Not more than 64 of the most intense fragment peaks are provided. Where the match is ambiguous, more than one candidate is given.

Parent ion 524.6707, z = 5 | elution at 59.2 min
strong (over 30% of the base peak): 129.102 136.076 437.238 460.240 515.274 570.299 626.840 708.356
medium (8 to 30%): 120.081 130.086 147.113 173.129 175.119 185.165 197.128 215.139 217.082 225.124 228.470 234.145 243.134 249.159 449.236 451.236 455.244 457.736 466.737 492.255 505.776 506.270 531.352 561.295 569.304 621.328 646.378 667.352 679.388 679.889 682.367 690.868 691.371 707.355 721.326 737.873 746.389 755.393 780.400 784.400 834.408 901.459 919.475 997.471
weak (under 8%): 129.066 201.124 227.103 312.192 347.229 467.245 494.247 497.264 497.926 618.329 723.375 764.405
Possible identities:
1. YLNRFSSELEQIELHNSIRDR | strong, 90%
Modified residues: none | Molecular formula: C113H179N35O37 | Explained intensity: 34% | Backbone bonds with an ion: 8 of 20 | Protein: Translation machinery-associated protein 16 (TMA16, Q96EY4) | Protein positions: 81-101
Fragment matches: 175.119 = y1, 449.236 = y7^2+, 505.776 = y8^2+, 570.299 = y9^2+, 626.840 = y10^2+, 690.868 = y11^2+, 755.393 = y12^2+, 997.471 = b8, 497.264 = y8-NH3^2+, 561.295 = y9-H2O^2+, 618.329 = y10-NH3^2+, 746.389 = y12-H2O^2+, 249.159 = a2, 120.081 = imm F, 136.076 = imm Y, 691.371 = y11^2+ iso1
Likely also present: SLRPDPNFDALISK [z=3] - 147.113 = y1, 201.124 = b2, 234.145 = y2, 347.229 = y3, 531.352 = y5, 569.304 = b5, 646.378 = y6, 780.400 = b7

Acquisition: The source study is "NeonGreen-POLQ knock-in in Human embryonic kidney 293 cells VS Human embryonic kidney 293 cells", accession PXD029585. The sample was prepared from Homo sapiens. The sample: strain: HEK-293T; material: nuclear extract; extract: mNeonGreen-Trap immunoprecipitation. The digest was prepared with trypsin. For these measurements the instrument was Orbitrap Exploris 480 and fragmentation was done by HCD.